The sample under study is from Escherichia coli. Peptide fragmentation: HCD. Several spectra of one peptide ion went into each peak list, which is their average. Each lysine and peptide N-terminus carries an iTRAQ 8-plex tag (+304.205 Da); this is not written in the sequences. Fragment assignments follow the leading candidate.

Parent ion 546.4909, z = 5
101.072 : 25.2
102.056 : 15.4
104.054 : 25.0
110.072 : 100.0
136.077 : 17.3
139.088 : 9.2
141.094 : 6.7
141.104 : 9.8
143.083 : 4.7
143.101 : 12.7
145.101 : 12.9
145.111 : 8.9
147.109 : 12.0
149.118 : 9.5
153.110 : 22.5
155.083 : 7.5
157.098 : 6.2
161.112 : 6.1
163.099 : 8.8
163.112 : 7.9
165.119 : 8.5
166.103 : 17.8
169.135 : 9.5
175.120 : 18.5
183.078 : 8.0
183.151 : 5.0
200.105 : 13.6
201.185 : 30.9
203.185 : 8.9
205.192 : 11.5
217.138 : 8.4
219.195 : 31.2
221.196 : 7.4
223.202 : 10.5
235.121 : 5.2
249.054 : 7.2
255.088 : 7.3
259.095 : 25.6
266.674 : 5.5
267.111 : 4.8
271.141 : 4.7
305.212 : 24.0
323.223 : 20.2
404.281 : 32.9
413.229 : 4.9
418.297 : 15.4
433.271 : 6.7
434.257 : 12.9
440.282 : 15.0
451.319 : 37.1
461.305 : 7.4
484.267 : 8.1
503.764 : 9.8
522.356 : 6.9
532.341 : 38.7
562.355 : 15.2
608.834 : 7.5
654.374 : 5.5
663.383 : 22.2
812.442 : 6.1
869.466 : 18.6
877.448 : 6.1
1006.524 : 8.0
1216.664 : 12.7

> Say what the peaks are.
mz,ion
101.072,Q immonium
102.056,E immonium
104.054,M immonium
110.072,H immonium
175.120,y1
271.141,AQA internal
305.212,whole tag
404.281,b1
413.229,y3
484.267,y4
503.764,y10(2+)
532.341,b2
608.834,y12(2+)
654.374,y6
663.383,b3
812.442,y8
869.466,y9
877.448,y17(2+)
1006.524,y10
1216.664,y12

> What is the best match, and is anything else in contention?
VQMLAQAAEEHPLHGGTGIAHTR
Match confidence: almost certain
Other contenders: n/a